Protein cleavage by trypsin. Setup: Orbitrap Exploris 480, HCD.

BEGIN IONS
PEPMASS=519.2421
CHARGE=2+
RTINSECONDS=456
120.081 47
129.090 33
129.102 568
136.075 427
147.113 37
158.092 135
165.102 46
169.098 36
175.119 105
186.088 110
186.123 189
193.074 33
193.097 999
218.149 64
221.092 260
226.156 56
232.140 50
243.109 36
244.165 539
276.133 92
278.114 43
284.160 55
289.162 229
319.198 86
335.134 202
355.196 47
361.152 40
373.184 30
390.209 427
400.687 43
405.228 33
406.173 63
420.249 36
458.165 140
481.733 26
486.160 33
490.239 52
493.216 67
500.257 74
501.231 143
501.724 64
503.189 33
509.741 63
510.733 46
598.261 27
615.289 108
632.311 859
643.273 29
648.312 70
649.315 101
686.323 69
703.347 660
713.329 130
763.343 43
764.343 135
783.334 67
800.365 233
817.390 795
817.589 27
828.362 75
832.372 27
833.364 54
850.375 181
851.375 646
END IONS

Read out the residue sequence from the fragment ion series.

In neutral form, the 2+ precursor at m/z 519.2421 has a mass of 1036.470 Da.

y fragments, read from the C-terminus, starting with one water and one proton (19.018):
y1 175.119: +156.101 = R
y2 232.140: +57.021 = G
y3 289.162: +57.022 = G
y4 390.209: +101.047 = T
y6 632.311: +242.102 = perhaps N + Q (order unknown)
y7 703.347: +71.036 = A
y8 817.390: +114.043 = N
What is left from the last y ion to MH+: 220.09 = perhaps G + Y (order unknown)

b series, N-terminal residue first, counted from a proton (1.007):
b2 221.092: +220.085 = perhaps G + Y (order unknown)
b3 335.134: +114.042 = N
b4 406.173: +71.039 = A

Result: [220.085]NA[242.102]TGGR, incomplete where a mass is shown.

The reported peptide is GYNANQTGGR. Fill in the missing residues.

- GY: calculated 220.085, observed 220.085
- NQ: calculated 242.102, observed 242.102
Peptide mass: 1036.469 Da (calculated).

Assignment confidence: 0.99
Peak assignments: 193.097 -> a2, 632.311 -> y6, 817.390 -> y8, 703.347 -> y7, 390.209 -> y4, 136.075 -> imm Y, 221.092 -> b2, 800.365 -> y8-NH3, 289.162 -> y3, 335.134 -> b3, 158.092 -> y1-NH3, 186.088 -> internal NA, 615.289 -> y6-NH3, 175.119 -> y1, 500.257 -> y5-H2O, 686.323 -> y7-NH3, 406.173 -> b4, 232.140 -> y2, 510.733 -> precursor-NH3(2+), 278.114 -> internal YN, 400.687 -> y8-NH3(2+), 243.109 -> internal NQ, 503.189 -> b5-NH3, 373.184 -> y4-NH3
Further peaks fit a co-eluting peptide: GKSDNEVMR (2+), giving 186.123 -> b2, 405.228 -> y3, 648.312 -> y5, 763.343 -> y6, 850.375 -> y7